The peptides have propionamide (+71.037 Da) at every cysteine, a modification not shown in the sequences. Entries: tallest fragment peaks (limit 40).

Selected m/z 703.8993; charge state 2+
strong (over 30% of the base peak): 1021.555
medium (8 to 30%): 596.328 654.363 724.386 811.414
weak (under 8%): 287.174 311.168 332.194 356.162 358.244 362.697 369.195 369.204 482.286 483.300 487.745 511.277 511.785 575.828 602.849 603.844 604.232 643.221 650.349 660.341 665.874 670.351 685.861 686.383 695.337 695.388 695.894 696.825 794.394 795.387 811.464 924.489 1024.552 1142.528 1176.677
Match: VTGKPISQGGIHGR 99%
Formula: C60H103N21O18; Calculated mass: 1405.7790 Da; Precursor mass error: +3.6 ppm; Matched intensity: 74%; Measured neutral mass: 1405.784 Da; Peptide ends: one end was not made by the enzyme
Fragment ions: 1021.56 = y10, 654.36 = y13++, 811.41 = y8, 724.39 = y7, 596.33 = y6, 603.84 = y12++, 511.28 = y10++, 924.49 = y9, 695.89 = p-NH3++ M+1, 811.46 = b8, 794.39 = y8-NH3, 695.39 = p-NH3++, 369.20 = y3, 483.30 = b5, 287.17 = int TGK, 482.29 = y4, 362.70 = y7++

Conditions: Organism(s): Homo sapiens. The sample: material: cerebral cortex; clinical group: chronic traumatic encephalopathy; extract: sarkosyl-insoluble fraction. The digesting enzyme was trypsin. Tandem mass spectra were obtained on timsTOF Pro.